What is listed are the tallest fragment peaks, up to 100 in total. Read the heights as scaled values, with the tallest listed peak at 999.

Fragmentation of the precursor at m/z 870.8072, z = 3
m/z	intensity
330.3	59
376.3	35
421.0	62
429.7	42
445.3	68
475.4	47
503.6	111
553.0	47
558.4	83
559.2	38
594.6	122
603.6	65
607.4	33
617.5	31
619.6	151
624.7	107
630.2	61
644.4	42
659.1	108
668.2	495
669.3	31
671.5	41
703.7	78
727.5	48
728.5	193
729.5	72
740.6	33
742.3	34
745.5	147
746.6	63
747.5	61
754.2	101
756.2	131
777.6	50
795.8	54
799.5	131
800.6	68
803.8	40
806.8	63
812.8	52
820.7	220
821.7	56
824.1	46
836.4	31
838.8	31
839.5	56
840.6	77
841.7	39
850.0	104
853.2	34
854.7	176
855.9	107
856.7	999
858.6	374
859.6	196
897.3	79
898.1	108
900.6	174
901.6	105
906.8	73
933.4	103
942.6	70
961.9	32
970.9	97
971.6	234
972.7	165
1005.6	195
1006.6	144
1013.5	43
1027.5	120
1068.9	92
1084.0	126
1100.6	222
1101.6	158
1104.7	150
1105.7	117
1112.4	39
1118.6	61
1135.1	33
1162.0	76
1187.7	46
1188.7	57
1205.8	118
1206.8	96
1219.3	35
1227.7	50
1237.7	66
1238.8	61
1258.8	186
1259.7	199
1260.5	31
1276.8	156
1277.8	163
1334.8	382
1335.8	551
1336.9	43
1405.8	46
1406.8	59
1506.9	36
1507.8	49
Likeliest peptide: (tmt)-IS(fo)GETIFVTAPHEATAGIIGVNR, 80%; alternatively (tmt)-ISGET(fo)IFVTAPHEATAGIIGVNR, 5%
Species: Homo sapiens
Precursor neutral mass: 2609.400 Da
Fragment ions for the first candidate: 445.3 y4, 558.4 y5, 559.2 y5 M+1, 619.6 y12++, 644.4 b4, 659.1 y13-H2O++, 668.2 y13++, 671.5 y6, 727.5 b5-H2O, 728.5 y7, 729.5 y7 M+1, 745.5 b5, 746.6 b5 M+1, 754.2 y15++, 756.2 b12++, 799.5 y8, 800.6 y8 M+1, 820.7 b13++, 840.6 b6-H2O, 841.7 b6-H2O M+1, 858.6 b6, 859.6 b6 M+1, 900.6 y9, 901.6 y9 M+1, 970.9 b17++, 971.6 y10, 972.7 y10 M+1, 1005.6 b7, 1006.6 b7 M+1, 1027.5 b18++, 1084.0 b19++, 1100.6 y11, 1101.6 y11 M+1, 1104.7 b8, 1105.7 b8 M+1, 1187.7 b9-H2O, 1205.8 b9, 1206.8 b9 M+1, 1237.7 y12, 1238.8 y12 M+1, 1258.8 b10-H2O, 1276.8 b10, 1334.8 y13, 1405.8 y14, 1506.9 y15

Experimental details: Organism of origin: Homo sapiens. The sample: run type: fraction series; strain: Jurkat; material: cells; health: T-cell acute lymphoblastic leukemia cell line; time: 4 hours; tmt channels: vehicle (DMSO) x3, ALV1 1 µM, ALV2 1 µM; fraction: 23. Proteins were cut into peptides with trypsin. The spectra come from Orbitrap Fusion Lumos, and fragmentation was by CID. Fragment masses are of low resolution, good to about 0.5 m/z.